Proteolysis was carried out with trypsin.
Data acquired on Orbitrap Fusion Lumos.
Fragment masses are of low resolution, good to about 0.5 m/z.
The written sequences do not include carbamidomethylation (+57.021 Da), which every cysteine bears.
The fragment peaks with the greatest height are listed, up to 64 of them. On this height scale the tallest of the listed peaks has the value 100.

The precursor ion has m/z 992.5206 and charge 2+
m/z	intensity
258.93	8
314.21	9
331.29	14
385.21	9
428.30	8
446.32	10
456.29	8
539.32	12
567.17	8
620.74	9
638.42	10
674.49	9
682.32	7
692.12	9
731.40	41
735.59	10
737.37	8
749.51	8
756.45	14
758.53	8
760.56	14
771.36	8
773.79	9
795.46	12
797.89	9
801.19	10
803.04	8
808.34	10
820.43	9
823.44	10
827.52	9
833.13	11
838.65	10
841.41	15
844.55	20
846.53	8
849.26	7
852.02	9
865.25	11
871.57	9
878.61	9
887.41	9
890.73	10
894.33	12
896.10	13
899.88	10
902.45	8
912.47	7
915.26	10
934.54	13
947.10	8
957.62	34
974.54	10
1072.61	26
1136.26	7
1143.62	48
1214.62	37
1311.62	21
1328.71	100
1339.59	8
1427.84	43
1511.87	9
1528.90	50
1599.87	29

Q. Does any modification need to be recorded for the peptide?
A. None to report.

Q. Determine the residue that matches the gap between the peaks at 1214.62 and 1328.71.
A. Observed 114.09, residue mass 114.04, matched to asparagine (N).

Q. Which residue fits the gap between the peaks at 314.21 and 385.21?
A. The separation is 71.00, consistent with alanine (A) at residue mass 71.04.

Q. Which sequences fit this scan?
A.
* ALEAATVNAADLLGLDDVGR [0.99]

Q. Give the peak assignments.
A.
  314.21 b3
  331.29 y3
  385.21 b4
  446.32 y4
  456.29 b5
  539.32 b6-H2O
  638.42 b7-H2O
  674.49 y6
  731.40 y7
  823.44 b9-H2O
  841.41 b9
  844.55 y8
  912.47 b10
  957.62 y9
  1072.61 y10
  1143.62 y11
  1214.62 y12
  1328.71 y13
  1427.84 y14
  1511.87 y15-NH3
  1528.90 y15
  1599.87 y16